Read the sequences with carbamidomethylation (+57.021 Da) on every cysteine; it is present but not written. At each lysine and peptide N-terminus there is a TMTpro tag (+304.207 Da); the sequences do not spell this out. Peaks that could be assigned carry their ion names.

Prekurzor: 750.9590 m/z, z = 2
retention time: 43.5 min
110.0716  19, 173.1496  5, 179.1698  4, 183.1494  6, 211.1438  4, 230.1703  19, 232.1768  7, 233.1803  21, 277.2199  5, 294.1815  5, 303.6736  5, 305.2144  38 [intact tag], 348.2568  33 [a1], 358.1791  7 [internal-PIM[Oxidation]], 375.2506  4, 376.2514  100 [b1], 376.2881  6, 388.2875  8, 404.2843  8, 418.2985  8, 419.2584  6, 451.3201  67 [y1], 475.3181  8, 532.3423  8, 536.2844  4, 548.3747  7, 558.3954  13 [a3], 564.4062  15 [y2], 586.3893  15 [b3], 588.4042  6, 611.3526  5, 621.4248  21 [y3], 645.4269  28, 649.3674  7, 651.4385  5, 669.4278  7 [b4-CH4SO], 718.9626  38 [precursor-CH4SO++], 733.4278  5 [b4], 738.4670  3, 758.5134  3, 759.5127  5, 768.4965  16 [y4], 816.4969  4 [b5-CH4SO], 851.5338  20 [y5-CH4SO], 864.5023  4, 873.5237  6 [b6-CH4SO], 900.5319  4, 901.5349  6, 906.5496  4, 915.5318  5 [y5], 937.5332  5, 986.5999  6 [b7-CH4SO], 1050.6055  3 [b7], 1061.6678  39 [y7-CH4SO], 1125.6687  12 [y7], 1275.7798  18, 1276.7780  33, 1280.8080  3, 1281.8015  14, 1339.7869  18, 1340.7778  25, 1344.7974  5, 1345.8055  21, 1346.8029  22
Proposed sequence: APIM[Oxidation]FGIK
Posterior probability: 0.99
Mods: oxidation on M4
Formula: C58[13C]14H119N11[15N]4O16S
Calculated monoisotopic mass: 1499.9031 Da
Precursor mass error: +0.2 ppm
Intensity explained: 53%
Bond coverage: 6 of 7
Source protein: Bifunctional UDP-N-acetylglucosamine 2-epimerase/N-acetylmannosamine kinase (GNE, Q9Y223)
Location: 26-33
Species: Homo sapiens
Neutral mass: 1499.903 Da
Cleavage: one end was not made by the enzyme

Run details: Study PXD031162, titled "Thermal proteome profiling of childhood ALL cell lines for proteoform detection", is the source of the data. Sample organism: Homo sapiens. Cells heated 3 min at 8 temperatures (41–63 °C), freeze-thaw lysis, soluble fraction digested with Lys-C/trypsin, TMTpro 16-plex labeled (two cell lines per set), HiRIEF fractionation (pI 3-10), nanoLC C18 on Q Exactive HF, DDA top5 HCD. Protein cleavage by trypsin. Fragmentation was carried out by HCD, with Q Exactive HF as the instrument.